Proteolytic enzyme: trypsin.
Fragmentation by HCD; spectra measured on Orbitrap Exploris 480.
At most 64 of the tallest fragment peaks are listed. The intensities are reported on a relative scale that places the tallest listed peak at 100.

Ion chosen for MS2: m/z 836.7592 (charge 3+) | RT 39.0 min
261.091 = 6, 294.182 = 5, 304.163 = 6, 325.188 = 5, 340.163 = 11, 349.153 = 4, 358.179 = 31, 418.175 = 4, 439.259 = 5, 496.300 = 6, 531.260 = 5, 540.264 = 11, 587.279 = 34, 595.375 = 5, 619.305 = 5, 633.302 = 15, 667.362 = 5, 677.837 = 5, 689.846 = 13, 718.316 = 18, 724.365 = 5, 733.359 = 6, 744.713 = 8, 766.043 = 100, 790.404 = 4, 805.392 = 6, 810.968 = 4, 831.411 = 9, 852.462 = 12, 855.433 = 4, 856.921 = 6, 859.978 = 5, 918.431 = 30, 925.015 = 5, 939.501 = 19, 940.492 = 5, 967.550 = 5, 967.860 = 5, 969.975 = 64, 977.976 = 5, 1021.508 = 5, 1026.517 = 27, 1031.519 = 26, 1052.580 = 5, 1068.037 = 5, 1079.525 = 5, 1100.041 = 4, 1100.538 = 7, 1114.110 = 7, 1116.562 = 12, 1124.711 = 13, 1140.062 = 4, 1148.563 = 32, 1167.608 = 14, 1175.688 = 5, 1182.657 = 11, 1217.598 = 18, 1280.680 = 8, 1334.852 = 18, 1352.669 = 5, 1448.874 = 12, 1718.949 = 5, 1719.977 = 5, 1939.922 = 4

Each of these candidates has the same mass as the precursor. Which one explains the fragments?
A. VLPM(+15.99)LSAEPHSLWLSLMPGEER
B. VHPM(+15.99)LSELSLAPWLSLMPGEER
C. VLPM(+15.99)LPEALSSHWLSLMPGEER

C = VLPM(+15.99)LPEALSSHWLSLMPGEER.

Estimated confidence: secure, 99%
Peak labels:
* 304.163 = y2
* 587.279 = y5
* 718.316 = y6
* 831.411 = y7
* 918.431 = y8
* 1031.519 = y9
* 1217.598 = y10
* 677.837 = y11^2+
* 856.921 = y15^2+
* 969.975 = y17^2+
* 1026.517 = y18^2+
* 1100.041 = y19^2+
* 1148.563 = y20^2+
* 766.043 = y20^3+
* 1068.037 = y19-CH4SO^2+
* 1116.562 = y20-CH4SO^2+
* 1140.062 = y20-NH3^2+
* 358.179 = internal-LPM(+15.99)
* 1100.538 = y19^2+ 13C
Apparently also in the isolation window: MEGGAPVQVIHPPSQVPIEVLDLSGEAVAHLR, charge 4, m/z 837.20; its peaks: b2 261.091, y4 496.300, y9 939.501, y10 1052.580, y11 1167.608, y16 1718.949